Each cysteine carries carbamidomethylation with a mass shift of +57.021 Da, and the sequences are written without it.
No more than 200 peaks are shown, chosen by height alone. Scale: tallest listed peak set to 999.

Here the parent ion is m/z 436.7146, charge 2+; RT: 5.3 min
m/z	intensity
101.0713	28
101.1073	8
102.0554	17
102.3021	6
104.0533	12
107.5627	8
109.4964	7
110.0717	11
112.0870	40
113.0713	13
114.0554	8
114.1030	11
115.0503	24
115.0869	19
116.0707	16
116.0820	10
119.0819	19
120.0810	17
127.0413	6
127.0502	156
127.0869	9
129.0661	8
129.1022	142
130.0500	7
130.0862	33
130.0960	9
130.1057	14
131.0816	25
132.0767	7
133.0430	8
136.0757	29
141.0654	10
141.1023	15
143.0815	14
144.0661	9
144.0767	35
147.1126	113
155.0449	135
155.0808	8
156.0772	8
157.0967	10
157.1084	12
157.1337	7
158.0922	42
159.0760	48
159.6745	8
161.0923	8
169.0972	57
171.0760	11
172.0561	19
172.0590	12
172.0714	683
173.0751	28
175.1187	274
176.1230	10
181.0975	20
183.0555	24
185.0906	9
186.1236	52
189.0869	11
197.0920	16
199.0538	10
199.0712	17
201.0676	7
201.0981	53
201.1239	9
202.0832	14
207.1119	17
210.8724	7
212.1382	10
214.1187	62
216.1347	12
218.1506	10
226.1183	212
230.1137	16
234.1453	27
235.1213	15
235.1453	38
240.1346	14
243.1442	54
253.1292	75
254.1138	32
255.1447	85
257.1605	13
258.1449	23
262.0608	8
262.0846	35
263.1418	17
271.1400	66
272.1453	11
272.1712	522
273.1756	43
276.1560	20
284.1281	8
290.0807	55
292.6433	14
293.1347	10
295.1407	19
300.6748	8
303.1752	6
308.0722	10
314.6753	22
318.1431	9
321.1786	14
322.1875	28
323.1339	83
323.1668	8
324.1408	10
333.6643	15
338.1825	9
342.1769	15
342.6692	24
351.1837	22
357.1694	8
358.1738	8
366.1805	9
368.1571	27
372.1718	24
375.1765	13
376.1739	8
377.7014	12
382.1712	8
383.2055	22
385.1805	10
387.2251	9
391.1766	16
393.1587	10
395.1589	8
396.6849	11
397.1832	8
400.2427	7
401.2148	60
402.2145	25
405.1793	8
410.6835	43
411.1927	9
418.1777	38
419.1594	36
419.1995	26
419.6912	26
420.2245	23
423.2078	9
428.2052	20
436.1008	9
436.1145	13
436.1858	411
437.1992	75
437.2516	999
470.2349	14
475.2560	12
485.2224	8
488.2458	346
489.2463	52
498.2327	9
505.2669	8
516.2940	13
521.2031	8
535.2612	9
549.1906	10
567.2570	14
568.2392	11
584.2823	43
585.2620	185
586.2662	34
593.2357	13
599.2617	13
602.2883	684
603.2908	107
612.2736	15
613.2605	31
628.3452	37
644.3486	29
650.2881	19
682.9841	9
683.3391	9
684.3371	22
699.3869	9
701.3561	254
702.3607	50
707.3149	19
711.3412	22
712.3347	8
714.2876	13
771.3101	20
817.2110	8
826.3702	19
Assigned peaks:
602.2883,y5
172.0714,b2
272.1712,y2
488.2458,y4
175.1187,y1
701.3561,y6
585.2620,y5-NH3
155.0449,b2-NH3
603.2908,y5 isotope
255.1447,y2-NH3
253.1292,b3-H2O
271.1400,b3
214.1187,internal NV
401.2148,y3
243.1442,a3
186.1236,internal NV-CO
489.2463,y4 isotope
702.3607,y6 isotope
584.2823,y5-H2O
273.1756,y2 isotope
158.0922,y1-NH3
112.0870,Imm-R-NH3
144.0767,a2
586.2662,y5-NH3 isotope
254.1138,b3-NH3
173.0751,b2 isotope
368.1571,b4-NH3
402.2145,y3 isotope
342.6692,y6-NH3++
351.1837,y6++
684.3371,y6-NH3
383.2055,y3-H2O
428.2052,parent-NH3++
102.0554,Imm-E
342.1769,y6-H2O++
202.0832,internal NS
470.2349,y4-H2O
292.6433,y5-H2O++
157.1084,y1-H2O
272.1453,b3 isotope
293.1347,y5-NH3++
385.1805,b4
176.1230,y1 isotope
Likeliest peptide: GNVNSEPR
Confidence: 0.99
Other possibilities: -
Modifications: none
Molecular formula: C34H57N13O14
Monoisotopic mass: 871.4148 Da
Backbone bonds with an ion: 6 of 7
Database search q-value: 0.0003
Observed mass: 871.415 Da
Residues whose order the peaks leave open: G1-N2

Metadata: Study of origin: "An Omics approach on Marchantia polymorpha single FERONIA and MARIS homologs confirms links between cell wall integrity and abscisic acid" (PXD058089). Derived from Marchantia polymorpha. The sample: run type: fraction series; material: thallus with rhizoids; pooled conditions: Tak-1, Tak-2, Mpfer-1, Mpmri-1; extract: strong cation exchange fractionation; fraction: SCX fraction 5. Protease used: trypsin. The fragmentation method was HCD, and the measurements were made on Q Exactive Plus.